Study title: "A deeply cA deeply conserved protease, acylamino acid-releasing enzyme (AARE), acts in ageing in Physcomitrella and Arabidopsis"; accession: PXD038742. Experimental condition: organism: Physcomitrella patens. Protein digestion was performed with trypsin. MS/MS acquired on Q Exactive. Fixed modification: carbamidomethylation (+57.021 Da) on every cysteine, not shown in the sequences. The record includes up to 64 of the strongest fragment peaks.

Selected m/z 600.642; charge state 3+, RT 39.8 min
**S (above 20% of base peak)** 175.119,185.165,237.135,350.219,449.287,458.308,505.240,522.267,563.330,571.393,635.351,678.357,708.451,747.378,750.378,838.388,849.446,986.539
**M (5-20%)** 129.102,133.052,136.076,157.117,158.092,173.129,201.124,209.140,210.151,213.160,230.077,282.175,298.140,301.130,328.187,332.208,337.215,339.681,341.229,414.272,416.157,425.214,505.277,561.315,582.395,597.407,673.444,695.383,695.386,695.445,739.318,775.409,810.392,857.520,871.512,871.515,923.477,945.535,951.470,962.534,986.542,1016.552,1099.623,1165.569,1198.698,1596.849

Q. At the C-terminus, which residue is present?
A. Arginine, written R.

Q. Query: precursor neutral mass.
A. 1798.904 Da; that is (m/z − 1.00728) times 3.

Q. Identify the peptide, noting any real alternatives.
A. HVLVNDCIVDIPSYR
Chance of being right: 0.99
Other possibilities: none

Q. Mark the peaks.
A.
136.076,immonium Y
158.092,y1-NH3
175.119,y1
209.140,a2
230.077,internal-ND
237.135,b2
332.208,b3-H2O
339.681,b6++
350.219,b3
425.214,y3
449.287,b4
505.240,y4-NH3
522.267,y4
563.330,b5
635.351,y5
678.357,b6
750.378,y6
810.392,a7
838.388,b7
849.446,y7
923.477,a8
951.470,b8
962.534,y8
1165.569,b10
Probable second peptide in the scan: VIDYHIGLLR (2+, m/z 599.85): b2 213.160, b3 328.187, y4 458.308, y5 571.393, y6 708.451, y7 871.515, y8 986.542, y9 1099.623